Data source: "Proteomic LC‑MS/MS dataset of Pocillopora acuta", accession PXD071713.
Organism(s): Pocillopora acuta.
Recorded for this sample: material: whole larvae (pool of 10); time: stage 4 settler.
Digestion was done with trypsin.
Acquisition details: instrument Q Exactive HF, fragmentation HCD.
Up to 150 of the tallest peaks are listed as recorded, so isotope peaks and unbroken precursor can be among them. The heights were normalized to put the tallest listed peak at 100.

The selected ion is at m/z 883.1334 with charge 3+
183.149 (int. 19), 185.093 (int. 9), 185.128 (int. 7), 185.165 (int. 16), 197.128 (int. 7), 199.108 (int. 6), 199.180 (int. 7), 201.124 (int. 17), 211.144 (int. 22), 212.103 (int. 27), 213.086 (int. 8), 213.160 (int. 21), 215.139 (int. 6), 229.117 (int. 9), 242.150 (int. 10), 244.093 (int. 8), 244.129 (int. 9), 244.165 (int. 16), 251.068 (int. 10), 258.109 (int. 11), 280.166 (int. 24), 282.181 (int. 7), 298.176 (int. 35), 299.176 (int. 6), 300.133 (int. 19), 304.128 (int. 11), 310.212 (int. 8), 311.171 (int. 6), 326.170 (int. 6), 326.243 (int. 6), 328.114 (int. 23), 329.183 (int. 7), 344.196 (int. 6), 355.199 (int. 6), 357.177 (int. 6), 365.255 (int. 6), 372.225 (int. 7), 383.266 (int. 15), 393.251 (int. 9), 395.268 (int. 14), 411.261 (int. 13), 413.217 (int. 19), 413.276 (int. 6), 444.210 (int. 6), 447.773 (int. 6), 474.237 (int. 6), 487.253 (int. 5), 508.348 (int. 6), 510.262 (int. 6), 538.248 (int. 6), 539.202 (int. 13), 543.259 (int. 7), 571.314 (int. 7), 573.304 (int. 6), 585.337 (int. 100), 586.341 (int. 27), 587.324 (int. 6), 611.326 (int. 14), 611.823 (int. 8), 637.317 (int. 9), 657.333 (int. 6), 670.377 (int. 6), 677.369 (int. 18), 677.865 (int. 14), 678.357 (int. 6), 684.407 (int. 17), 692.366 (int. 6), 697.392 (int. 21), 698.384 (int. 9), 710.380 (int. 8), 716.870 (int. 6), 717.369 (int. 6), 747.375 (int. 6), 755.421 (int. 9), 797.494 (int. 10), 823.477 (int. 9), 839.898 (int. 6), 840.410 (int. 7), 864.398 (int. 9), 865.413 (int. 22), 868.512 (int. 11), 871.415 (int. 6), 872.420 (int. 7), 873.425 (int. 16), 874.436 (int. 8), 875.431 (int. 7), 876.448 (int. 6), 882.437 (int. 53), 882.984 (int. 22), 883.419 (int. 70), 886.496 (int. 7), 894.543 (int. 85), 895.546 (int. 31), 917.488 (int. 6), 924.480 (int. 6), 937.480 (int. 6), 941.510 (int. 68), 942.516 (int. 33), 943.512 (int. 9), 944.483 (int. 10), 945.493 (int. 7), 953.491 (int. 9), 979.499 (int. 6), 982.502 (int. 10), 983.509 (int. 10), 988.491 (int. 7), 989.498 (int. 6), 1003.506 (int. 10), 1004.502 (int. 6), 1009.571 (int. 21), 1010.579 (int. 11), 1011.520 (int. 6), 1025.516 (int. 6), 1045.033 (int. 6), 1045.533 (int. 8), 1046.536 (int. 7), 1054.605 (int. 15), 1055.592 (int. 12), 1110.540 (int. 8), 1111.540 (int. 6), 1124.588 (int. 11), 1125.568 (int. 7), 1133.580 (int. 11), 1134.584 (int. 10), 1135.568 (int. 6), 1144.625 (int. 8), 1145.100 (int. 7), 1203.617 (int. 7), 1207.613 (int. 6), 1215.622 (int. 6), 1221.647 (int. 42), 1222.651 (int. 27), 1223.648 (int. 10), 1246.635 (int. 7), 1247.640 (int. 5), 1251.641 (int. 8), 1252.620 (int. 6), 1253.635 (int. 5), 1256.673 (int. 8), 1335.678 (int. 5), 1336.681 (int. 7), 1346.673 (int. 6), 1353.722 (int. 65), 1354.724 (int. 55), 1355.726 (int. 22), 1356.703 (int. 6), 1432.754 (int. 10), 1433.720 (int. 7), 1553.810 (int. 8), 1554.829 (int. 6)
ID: VLLSIC(cam)SLLTDPNPDDPLVPEIAR - 0.90
Elemental formula: C117H195N29O38S
Precursor mass error: -5.8 ppm
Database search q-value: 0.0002
Source protein: UBC core domain-containing protein (pdam_00019927, A0A3M6TH80)
Order not fixed by the main ion series: V1-L2, I5-L8, L9-D11, P20-R24
Explained peaks:
* 585.34 = y5
* 894.54 = y8
* 1221.65 = y11
* 895.55 = y8 iso1
* 586.34 = y5 iso1
* 1222.65 = y11 iso1
* 328.11 = int. PDD
* 1009.57 = y9
* 213.16 = b2
* 684.41 = y6
* 185.17 = a2
* 395.27 = b4-H2O
* 611.33 = y11^2+
* 1010.58 = y9 iso1
* 868.51 = b8-H2O
* 1124.59 = y10
* 1432.75 = y13
* 797.49 = y7
* 1223.65 = y11 iso2
* 637.32 = int. PDDPLV
* 755.42 = b7-H2O
* 611.82 = y11^2+ iso1
* 310.21 = int. PLV
* 886.50 = b8
* 1336.68 = y12 iso1
* 717.37 = y13^2+ iso1
* 326.17 = int. DPL
* 716.87 = y13^2+
* 413.28 = b4
* 447.77 = y8^2+
* 538.25 = int. PDDPL
* 474.24 = int. LSIC(cam)
* 508.35 = b5-H2O
* 326.24 = b3
* 1335.68 = y12
Likely co-fragmented peptide: SLQDIIAILGMDELSEDDKLTVAR/3 at m/z 882.46, with b2 201.12, b3 329.18, b4 444.21, b6 670.38, y10 1133.58